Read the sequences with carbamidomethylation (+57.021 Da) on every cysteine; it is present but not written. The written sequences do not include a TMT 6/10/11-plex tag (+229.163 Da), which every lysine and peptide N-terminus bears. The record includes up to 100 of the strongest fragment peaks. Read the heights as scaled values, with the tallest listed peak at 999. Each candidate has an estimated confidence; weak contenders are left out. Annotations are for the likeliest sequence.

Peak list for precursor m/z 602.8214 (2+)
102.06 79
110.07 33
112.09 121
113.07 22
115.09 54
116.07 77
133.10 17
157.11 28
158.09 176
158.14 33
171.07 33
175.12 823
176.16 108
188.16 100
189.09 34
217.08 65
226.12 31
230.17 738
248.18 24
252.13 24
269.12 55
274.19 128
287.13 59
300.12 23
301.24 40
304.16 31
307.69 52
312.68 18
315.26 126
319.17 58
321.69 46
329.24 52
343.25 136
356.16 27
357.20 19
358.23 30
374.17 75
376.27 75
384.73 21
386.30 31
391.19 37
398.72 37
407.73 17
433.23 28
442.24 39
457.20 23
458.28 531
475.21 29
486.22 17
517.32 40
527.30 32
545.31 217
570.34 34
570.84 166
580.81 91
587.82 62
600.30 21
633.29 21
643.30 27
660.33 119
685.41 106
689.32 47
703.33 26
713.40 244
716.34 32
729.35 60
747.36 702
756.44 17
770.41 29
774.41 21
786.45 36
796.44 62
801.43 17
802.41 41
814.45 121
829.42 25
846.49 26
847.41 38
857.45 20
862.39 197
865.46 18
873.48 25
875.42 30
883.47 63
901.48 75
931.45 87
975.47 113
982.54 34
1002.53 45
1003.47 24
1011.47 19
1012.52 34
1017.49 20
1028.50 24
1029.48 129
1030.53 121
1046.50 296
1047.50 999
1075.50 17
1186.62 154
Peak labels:
- 102.06: Imm-E
- 112.09: Imm-R-NH3
- 157.11: y1-H2O
- 158.09: y1-NH3
- 171.07: internal TS-H2O
- 175.12: y1
- 189.09: internal TS
- 217.08: internal SE
- 230.17: whole tag
- 287.13: y2-NH3
- 300.12: internal DSP
- 304.16: y2
- 315.26: a1
- 343.25: b1
- 374.17: y3-NH3
- 391.19: y3
- 458.28: b2
- 475.21: y4-NH3
- 486.22: internal PATSE
- 517.32: a3
- 527.30: b3-H2O
- 545.31: b3
- 643.30: y6-NH3
- 660.33: y6
- 685.41: a5
- 713.40: b5
- 729.35: y7-H2O
- 747.36: y7
- 786.45: a6
- 796.44: b6-H2O
- 814.45: b6
- 862.39: y8
- 873.48: a7
- 883.47: b7-H2O
- 901.48: b7
- 1002.53: a8
- 1012.52: b8-H2O
- 1030.53: b8
Match: LDSPATSER
Match confidence: 99%
Mods: only the fixed ones
Share of listed intensity explained: 58%
Precursor neutral mass: 1203.628 Da
Order taken from the database: P4-A5

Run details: Source species: Nematostella vectensis. The sample: material: decellularized mesoglea (extracellular matrix). Proteins were proteolysed with trypsin. The peptides were measured on Q Exactive.